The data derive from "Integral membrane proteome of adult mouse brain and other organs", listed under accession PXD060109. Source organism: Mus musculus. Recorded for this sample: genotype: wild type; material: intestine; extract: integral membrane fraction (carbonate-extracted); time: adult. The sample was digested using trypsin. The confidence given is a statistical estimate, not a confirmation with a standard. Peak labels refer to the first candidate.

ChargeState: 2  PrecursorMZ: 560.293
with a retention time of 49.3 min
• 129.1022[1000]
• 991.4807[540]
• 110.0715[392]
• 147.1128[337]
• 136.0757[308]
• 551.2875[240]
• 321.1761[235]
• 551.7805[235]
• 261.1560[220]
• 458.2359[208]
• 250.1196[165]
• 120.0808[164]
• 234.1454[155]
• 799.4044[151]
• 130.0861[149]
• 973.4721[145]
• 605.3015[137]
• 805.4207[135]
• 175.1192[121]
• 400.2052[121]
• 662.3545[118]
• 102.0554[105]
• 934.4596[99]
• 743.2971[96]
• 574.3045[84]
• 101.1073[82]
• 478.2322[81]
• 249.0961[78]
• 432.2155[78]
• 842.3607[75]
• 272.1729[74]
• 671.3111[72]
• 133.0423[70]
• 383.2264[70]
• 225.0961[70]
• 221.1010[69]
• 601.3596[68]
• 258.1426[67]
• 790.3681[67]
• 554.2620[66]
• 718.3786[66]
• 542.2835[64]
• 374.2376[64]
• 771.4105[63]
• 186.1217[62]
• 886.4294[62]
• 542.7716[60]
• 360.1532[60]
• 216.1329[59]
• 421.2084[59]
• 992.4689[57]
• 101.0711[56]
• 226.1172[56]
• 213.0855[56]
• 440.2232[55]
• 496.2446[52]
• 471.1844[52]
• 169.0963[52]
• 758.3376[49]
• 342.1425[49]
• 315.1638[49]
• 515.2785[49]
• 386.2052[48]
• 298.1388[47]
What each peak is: 147.1128 -> y1, 234.1454 -> y2, 321.1761 -> y3, 458.2359 -> y4, 605.3015 -> y5, 718.3786 -> y6, 805.4207 -> y7, 934.4596 -> y8, 991.4807 -> y9, 496.2446 -> y9++, 186.1217 -> b2, 315.1638 -> b3, 515.2785 -> b5, 258.1426 -> b5++, 662.3545 -> b6, 799.4044 -> b7, 400.2052 -> b7++, 886.4294 -> b8, 973.4721 -> b9, 129.1022 -> y1-H2O, 130.0861 -> y1-NH3, 216.1329 -> y2-H2O, 440.2232 -> y4-H2O, 169.0963 -> b2-NH3, 298.1388 -> b3-NH3, 478.2322 -> b9-H2O++, 101.1073 -> a1, 771.4105 -> a7, 551.2875 -> precursor-H2O++, 551.7805 -> precursor-NH3++, 225.0961 -> internal HS, 102.0554 -> imm. E, 110.0715 -> imm. H, 120.0808 -> imm. F
Best hit: KGESLFHSSK
How sure: very high
Elemental formula: C49H78N14O16
Calculated monoisotopic mass: 1118.5720 Da
Share of listed intensity explained: 69%
Neutral mass: 1118.571 Da